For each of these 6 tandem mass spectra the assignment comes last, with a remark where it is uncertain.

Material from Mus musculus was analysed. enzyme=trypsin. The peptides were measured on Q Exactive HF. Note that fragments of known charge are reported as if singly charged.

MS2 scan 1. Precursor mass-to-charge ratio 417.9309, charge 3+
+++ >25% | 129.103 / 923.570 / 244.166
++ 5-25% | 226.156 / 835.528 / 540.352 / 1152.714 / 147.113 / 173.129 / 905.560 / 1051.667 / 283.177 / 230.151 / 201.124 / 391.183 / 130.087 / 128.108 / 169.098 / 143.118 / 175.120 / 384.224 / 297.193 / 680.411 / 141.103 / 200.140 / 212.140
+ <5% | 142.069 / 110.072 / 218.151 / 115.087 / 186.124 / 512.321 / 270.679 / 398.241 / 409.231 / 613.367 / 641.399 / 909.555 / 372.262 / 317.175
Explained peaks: 147.113 y1 | 244.166 y2 | 372.262 y3 | 540.352 y5 | 270.679 y5^2 | 641.399 y6 | 923.570 y8 | 1051.667 y9 | 1152.714 y10 | 201.124 b2 | 129.103 y1-H2O | 130.087 y1-NH3 | 226.156 y2-H2O | 905.560 y8-H2O | 297.193 b5-H2O^2 | 173.129 a2 | 141.103 int(PA-CO) | 169.098 int(PA) | 200.140 int(AK) | 212.140 int(TK-H2O) | 230.151 int(TK) | 283.177 int(PK(cam)) | 384.224 int(PK(cam)T) | 398.241 int(TPAK) | 512.321 int(TKPK(cam)) | 680.411 int(PK(cam)TPAK)
Best candidate: VTKPK(cam)TPAKPK, probability 70%

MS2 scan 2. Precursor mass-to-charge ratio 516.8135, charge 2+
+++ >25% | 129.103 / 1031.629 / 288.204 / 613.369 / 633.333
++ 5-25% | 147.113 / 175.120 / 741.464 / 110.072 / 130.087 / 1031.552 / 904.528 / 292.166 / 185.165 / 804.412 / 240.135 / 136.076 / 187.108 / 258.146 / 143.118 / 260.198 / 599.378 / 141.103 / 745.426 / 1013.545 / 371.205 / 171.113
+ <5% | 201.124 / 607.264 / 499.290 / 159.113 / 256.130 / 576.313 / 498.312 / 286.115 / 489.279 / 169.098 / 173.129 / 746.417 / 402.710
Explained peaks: 175.120 y1 | 288.204 y2 | 613.369 y5 | 741.464 y6 | 904.528 y7 | 292.166 b2 | 745.426 b6 | 499.290 y4-NH3 | 136.076 imm(Y)
Best candidate: KYKPLDLR, probability 99%
Molecular formula: C48H81N13O12; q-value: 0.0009

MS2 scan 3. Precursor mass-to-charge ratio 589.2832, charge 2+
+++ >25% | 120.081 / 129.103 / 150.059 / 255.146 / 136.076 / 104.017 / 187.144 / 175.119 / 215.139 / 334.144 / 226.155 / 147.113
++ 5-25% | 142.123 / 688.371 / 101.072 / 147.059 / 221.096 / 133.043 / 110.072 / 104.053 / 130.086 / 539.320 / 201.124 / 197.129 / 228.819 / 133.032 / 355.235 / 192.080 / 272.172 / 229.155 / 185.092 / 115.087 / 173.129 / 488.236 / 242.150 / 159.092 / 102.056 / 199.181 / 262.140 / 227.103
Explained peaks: 150.059 y1 | 221.096 y2 | 688.371 y6 | 215.139 b2 | 197.129 b2-H2O | 187.144 a2 | 539.320 int(PKLEA) | 102.056 imm(E) | 104.053 imm(M) | 133.043 imm(C(cam))
Best candidate: ITDC(cam)PKLEAM, probability 65%; or TLSDDLDEAAK, probability 5%

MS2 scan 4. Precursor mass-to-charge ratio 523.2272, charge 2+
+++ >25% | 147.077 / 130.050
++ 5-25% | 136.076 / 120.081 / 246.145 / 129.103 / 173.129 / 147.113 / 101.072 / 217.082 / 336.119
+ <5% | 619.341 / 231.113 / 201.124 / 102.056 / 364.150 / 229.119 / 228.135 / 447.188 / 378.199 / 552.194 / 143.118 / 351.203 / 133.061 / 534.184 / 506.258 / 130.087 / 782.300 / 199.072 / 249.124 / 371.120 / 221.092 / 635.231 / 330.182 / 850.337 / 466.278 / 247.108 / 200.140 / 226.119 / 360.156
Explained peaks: 147.077 y1 | 246.145 y2 | 221.092 b2 | 336.119 b3 | 552.194 b5 | 130.050 y1-NH3 | 228.135 y2-H2O | 229.119 y2-NH3 | 534.184 b5-H2O | 782.300 b7-H2O | 173.129 int(TV-CO) | 199.072 int(SE-H2O) | 201.124 int(TV) | 217.082 int(SE) | 231.113 int(FT-H2O) | 249.124 int(FT) | 364.150 int(SEF) | 101.072 imm(Q) | 102.056 imm(E) | 120.081 imm(F) | 136.076 imm(Y)
Best candidate: YGDSEFTVQ, probability 99%
Molecular formula: C46H64N10O18; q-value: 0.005

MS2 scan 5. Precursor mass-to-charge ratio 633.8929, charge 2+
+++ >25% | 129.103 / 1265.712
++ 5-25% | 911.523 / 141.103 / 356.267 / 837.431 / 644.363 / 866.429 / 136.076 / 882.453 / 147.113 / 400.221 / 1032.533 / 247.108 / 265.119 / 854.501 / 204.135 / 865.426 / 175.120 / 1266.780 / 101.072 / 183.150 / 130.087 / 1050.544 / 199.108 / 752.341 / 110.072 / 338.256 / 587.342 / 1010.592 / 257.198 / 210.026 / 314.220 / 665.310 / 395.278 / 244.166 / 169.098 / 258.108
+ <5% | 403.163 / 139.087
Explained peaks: 147.113 y1 | 644.363 y5 | 911.523 y8 | 1010.592 y9 | 257.198 b2 | 356.267 b3 | 129.103 y1-H2O | 130.087 y1-NH3 | 338.256 b3-H2O | 1266.780 parent
Best candidate: KKVPAVPE(cam)TLK, probability 35%

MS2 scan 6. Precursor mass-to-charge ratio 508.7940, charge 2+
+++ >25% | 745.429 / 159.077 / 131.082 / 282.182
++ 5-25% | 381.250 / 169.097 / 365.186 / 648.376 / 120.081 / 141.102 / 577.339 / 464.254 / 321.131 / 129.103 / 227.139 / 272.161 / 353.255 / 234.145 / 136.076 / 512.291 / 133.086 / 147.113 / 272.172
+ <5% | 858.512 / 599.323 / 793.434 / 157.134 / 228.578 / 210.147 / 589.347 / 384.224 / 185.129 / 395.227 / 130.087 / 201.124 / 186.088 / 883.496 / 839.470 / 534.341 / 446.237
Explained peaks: 147.113 y1 | 234.145 y2 | 365.186 y3 | 464.254 y4 | 577.339 y5 | 648.376 y6 | 745.429 y7 | 858.512 y8 | 159.077 b2 | 272.161 b3 | 129.103 y1-H2O | 130.087 y1-NH3 | 131.082 a2 | 141.102 int(PA-CO) | 157.134 int(AL-CO) | 169.097 int(PA) | 185.129 int(AL) | 282.182 int(ALP) | 381.250 int(PALV) | 512.291 int(PALVM) | 599.323 int(PALVMS)
Best candidate: SALPALVMSK, probability 99%
Molecular formula: C45H81N11O13S; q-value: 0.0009